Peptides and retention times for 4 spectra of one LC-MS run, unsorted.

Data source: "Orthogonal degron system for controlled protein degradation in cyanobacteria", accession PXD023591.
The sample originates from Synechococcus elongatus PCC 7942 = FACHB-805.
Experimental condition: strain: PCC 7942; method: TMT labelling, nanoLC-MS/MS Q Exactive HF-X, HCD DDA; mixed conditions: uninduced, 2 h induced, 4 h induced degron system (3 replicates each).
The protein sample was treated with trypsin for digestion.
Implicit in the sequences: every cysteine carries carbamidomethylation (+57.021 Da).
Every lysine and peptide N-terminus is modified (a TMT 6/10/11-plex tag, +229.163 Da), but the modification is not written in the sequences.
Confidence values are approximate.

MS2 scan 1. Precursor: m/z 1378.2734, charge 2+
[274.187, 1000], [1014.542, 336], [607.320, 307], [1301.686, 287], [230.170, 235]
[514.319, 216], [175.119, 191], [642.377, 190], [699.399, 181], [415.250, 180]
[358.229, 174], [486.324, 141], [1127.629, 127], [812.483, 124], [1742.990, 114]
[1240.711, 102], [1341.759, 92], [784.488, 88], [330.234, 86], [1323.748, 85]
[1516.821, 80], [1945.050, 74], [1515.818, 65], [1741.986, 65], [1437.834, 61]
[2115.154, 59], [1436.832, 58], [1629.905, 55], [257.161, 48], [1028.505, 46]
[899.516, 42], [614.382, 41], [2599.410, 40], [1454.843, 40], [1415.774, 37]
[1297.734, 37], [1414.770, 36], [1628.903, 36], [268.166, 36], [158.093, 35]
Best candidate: QGVQGISDIITIPGLVNVDFADVR - secure
Fragment ions:
- y2, 274.187
- b8, 1014.542
- y5, 607.320
- y12, 1301.686
- tag ion, 230.170
- b3, 514.319
- y1, 175.119
- b4, 642.377
- b5, 699.399
- b2, 415.250
- b1, 358.229
- a3, 486.324
- b9, 1127.629
- b6, 812.483
- y16 M+1, 1742.990
- b10, 1240.711
- b11, 1341.759
- a6, 784.488
- a1, 330.234
- b11-H2O, 1323.748
- y14 M+1, 1516.821
- y14, 1515.818
- y16, 1741.986
- b12-H2O M+1, 1437.834
- b12-H2O, 1436.832
- y15 M+1, 1629.905
- y2-NH3, 257.161
- b7, 899.516
- a4, 614.382
- b12, 1454.843
- y13 M+1, 1415.774
- y13, 1414.770
- y15, 1628.903
- internal IPG, 268.166
- y1-NH3, 158.093
RT (min): 107.4

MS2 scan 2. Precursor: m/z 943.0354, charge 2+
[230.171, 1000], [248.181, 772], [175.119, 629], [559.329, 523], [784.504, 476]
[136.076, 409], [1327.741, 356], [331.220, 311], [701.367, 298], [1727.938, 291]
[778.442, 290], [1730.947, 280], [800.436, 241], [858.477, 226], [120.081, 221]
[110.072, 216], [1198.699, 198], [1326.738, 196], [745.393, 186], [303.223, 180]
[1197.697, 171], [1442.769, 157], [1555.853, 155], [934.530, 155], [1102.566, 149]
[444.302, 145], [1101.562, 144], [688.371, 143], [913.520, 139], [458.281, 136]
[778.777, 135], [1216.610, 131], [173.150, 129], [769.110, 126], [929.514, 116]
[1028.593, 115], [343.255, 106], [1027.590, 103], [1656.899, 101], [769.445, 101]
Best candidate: TLDEGLAGDNVGLLLR - secure
Fragment ions:
- tag ion, 230.171
- y1, 175.119
- b3, 559.329
- y7, 784.504
- b1, 331.220
- b6, 858.477
- y12 M+1, 1198.699
- y13, 1326.738
- b5, 745.393
- a1, 303.223
- y12, 1197.697
- b9 M+1, 1102.566
- b2, 444.302
- b9, 1101.562
- b4, 688.371
- b7, 929.514
- y10 M+1, 1028.593
- y10, 1027.590
RT (min): 80.2

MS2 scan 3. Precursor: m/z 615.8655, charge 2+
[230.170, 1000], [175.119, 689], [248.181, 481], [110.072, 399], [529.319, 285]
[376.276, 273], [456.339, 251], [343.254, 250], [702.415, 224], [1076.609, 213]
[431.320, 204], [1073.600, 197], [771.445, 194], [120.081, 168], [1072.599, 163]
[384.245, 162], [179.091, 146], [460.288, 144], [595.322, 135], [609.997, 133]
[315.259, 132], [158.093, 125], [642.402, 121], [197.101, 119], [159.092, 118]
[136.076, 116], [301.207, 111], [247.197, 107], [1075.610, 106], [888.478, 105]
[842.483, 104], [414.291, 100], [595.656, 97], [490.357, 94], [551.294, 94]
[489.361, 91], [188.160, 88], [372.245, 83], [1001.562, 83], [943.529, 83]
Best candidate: LADLEATLR - secure
Fragment ions:
- tag ion, 230.170
- y1, 175.119
- b3, 529.319
- b1, 343.254
- y6, 702.415
- b5, 771.445
- y4, 460.288
- a1, 315.259
- y1-NH3, 158.093
- b4, 642.402
- y8, 888.478
- b6, 842.483
- b2, 414.291
- b7, 943.529
RT (min): 64.7

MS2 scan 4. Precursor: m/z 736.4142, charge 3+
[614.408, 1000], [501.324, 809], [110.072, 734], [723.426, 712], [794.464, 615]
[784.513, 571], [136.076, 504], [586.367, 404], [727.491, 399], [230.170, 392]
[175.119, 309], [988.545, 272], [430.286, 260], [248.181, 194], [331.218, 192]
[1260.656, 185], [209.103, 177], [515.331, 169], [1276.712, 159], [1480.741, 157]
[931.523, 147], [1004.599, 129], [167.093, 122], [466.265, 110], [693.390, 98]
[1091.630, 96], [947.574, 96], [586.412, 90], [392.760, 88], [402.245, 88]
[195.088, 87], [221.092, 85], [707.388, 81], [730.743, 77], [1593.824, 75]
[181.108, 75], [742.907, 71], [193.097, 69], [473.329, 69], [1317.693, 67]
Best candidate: TVAIIGYGSQGHAHALNLR - secure
Fragment ions:
- b4, 614.408
- b3, 501.324
- imm H, 110.072
- y6, 723.426
- y7, 794.464
- b6, 784.513
- imm Y, 136.076
- y5, 586.367
- b5, 727.491
- tag ion, 230.170
- y1, 175.119
- y9, 988.545
- b2, 430.286
- b1, 331.218
- y12, 1260.656
- internal HA, 209.103
- y4, 515.331
- b11, 1276.712
- y14, 1480.741
- y8, 931.523
- b8, 1004.599
- internal GH-CO, 167.093
- y8++, 466.265
- b9, 1091.630
- b7, 947.574
- a4, 586.412
- y3, 402.245
- internal GH, 195.088
- internal GY, 221.092
- b12++, 707.388
- precursor-NH3+++, 730.743
- y15, 1593.824
- internal HA-CO, 181.108
- b13++, 742.907
- internal GY-CO, 193.097
- a3, 473.329
RT (min): 41.2